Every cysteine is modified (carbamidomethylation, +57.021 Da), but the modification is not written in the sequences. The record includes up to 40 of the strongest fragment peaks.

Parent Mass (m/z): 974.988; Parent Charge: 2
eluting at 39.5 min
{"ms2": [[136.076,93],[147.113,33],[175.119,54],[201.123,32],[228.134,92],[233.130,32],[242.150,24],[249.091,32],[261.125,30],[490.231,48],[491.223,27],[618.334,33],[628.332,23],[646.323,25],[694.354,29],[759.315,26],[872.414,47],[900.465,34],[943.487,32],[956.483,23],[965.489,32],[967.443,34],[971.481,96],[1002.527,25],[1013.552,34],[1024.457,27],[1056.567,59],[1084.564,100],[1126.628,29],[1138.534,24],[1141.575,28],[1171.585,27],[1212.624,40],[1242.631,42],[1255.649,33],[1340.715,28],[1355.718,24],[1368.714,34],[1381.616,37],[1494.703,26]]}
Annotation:
- 147.11: y1
- 1024.46: y9
- 1381.62: y12
- 1494.70: y13
- 228.13: b2
Possible identities: {"INVQIDEIDQDFSDGLK": "strong, 90%"}
Chemical formula: C84H133N21O32
Theoretical neutral mass: 1947.9426 Da
Share of listed intensity explained: 14%
Bond coverage: 5 of 16
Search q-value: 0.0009
Measured neutral mass: 1947.961 Da
Residues the ladder does not order: I1-N2, V3-Q4, D6-I8, D9-L16

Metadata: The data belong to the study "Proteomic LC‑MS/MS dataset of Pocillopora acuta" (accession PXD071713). This one is from Pocillopora acuta. Sample details: material: whole larvae (pool of 10); time: planula larva. The digest was prepared with trypsin. Instrument = Q Exactive HF; fragmentation = HCD.